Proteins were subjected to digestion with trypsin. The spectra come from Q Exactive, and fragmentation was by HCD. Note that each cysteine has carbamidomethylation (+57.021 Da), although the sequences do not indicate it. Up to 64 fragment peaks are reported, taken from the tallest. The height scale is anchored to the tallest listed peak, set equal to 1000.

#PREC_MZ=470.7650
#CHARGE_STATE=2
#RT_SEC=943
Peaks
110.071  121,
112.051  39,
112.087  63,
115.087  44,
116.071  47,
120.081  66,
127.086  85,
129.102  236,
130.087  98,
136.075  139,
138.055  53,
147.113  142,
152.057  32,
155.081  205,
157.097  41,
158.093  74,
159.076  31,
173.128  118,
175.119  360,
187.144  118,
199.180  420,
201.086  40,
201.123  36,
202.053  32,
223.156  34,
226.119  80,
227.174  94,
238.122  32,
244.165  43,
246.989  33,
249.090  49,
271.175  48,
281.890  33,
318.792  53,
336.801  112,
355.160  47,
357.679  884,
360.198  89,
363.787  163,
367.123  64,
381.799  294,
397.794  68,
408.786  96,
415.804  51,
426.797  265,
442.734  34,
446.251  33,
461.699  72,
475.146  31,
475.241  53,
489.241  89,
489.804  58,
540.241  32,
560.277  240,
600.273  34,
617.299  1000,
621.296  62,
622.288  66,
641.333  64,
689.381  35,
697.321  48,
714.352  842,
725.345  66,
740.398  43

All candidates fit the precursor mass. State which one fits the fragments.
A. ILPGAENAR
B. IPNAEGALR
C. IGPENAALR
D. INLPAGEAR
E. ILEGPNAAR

Selected: A, ILPGAENAR. The counts of b and y ions that match are 8 for A, 1 for B, 1 for C, 1 for D and 4 for E.

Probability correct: 0.99
Matched peaks: y1 +R = 175.12; y3 +NA = 360.20; y4 +E = 489.24; y5 +A = 560.28; y6 +G = 617.30; y7 +P = 714.35; y7++ = 357.68; b2 +IL = 227.17; y1-NH3 = 158.09; y6-NH3 = 600.27; y7-NH3 = 697.32; a2 = 199.18; internal PG-CO = 127.09; internal PG = 155.08; internal AE = 201.09; internal PGA = 226.12; internal PGAE = 355.16; internal PGAENA = 540.24; imm. R-NH3 = 112.09